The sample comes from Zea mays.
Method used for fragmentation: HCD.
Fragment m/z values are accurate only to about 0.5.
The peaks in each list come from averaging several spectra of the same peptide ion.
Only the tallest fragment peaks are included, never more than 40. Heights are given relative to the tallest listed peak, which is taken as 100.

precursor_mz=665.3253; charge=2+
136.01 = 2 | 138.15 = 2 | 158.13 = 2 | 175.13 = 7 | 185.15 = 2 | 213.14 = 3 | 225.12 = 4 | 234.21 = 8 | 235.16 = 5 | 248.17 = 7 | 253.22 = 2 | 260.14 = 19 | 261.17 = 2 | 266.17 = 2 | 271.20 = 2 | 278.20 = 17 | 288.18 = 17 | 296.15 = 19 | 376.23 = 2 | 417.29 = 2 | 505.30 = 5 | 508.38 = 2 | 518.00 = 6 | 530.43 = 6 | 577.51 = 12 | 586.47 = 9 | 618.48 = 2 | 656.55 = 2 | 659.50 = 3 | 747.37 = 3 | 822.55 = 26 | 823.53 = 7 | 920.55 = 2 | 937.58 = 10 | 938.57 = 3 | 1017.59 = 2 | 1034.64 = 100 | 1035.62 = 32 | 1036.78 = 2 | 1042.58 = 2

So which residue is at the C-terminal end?
R = arginine.

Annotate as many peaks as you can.
175.13 y1 +R
288.18 y2 +L
417.29 y3 +E
530.43 y4 +I
659.50 y5 +E
822.55 y6 +Y
937.58 y7 +D
1034.64 y8 +P
518.00 y8++
586.47 y9++ +H
296.15 b3 +ASH
508.38 b5 +PD
1042.58 b9
1017.59 y8-NH3
577.51 y9-H2O++
278.20 b3-H2O
823.53 y6 iso1
938.57 y7 iso1
1035.62 y8 iso1

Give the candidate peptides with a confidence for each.
ASHPDYEIELR
Estimated probability: 99%

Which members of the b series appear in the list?
b3, b5 and b9.